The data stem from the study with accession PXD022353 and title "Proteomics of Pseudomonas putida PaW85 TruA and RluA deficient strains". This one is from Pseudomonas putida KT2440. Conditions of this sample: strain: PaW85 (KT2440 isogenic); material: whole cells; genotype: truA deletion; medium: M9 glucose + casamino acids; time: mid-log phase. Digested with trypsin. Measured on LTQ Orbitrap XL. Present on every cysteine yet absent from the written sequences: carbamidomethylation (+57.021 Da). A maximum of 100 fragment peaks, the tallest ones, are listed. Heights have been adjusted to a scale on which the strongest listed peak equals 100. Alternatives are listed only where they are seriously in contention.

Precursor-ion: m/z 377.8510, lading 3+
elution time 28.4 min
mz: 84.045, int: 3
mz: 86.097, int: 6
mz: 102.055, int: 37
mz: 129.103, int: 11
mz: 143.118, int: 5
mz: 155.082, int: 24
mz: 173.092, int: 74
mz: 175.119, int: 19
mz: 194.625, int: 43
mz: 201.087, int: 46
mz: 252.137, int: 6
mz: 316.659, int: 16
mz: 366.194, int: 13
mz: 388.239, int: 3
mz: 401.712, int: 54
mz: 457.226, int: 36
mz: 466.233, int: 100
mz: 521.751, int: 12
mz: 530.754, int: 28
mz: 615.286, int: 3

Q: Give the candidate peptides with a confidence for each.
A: EAEAVTAGNNR
Probability: 0.98
Next best: none found

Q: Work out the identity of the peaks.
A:
- 84.045: imm(E-H2O)
- 102.055: a1
- 173.092: a2
- 175.119: y1
- 201.087: b2
- 316.659: y6++
- 366.194: y7++
- 401.712: y8++
- 457.226: y9-H2O++
- 466.233: y9++
- 615.286: y6-NH3

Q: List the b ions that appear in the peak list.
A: b2.

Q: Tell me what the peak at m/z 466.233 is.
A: It is y9++ at m/z 466.233: the last 9 residues (EAVTAGNNR), charge 2+.

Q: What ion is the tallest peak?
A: What appears at m/z 466.233 is y9++, namely the last 9 residues (EAVTAGNNR), charge 2+.

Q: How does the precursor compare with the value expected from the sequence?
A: The theoretical m/z is 377.8511, which gives an error of -0.4 ppm.